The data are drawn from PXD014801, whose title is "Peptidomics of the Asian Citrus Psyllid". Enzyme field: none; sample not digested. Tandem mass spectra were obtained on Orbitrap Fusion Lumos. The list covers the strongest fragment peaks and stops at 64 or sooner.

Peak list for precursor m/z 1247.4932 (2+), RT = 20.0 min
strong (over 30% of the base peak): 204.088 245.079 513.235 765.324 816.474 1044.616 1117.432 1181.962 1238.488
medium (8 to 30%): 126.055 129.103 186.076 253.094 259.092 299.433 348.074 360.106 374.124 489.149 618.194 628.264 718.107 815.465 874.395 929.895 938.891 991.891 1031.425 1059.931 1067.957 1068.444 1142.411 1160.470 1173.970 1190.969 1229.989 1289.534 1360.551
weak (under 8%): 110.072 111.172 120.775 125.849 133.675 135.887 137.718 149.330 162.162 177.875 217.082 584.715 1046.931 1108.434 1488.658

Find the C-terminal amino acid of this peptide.
Leucine or isoleucine (L/I)

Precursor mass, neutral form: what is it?
By the relation M = (m/z − 1.00728) × 2, M is 2492.972 Da.

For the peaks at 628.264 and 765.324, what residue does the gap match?
The two peaks differ by 137.060; this matches histidine (H), residue mass 137.059.

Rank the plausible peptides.
DEDEEETTGKAEEHEHDHDEL, 0.99

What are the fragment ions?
{"110.072": "immonium H", "217.082": "a2", "245.079": "b2", "253.094": "HD internal", "259.092": "EE internal", "360.106": "b3", "374.124": "EDE internal", "489.149": "b4", "513.235": "y4", "618.194": "b5", "628.264": "y5", "765.324": "y6", "874.395": "y15^2+", "929.895": "y16-18^2+", "1031.425": "y8", "1059.931": "b18^2+", "1067.957": "y18^2+", "1108.434": "b19-18^2+", "1117.432": "b19^2+", "1160.470": "y9", "1181.962": "b20^2+", "1238.488": "precursor-18^2+", "1360.551": "y11", "1488.658": "y12"}

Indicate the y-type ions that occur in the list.
y4, y5, y6, y8, y9, y11, y12, y15 and y18.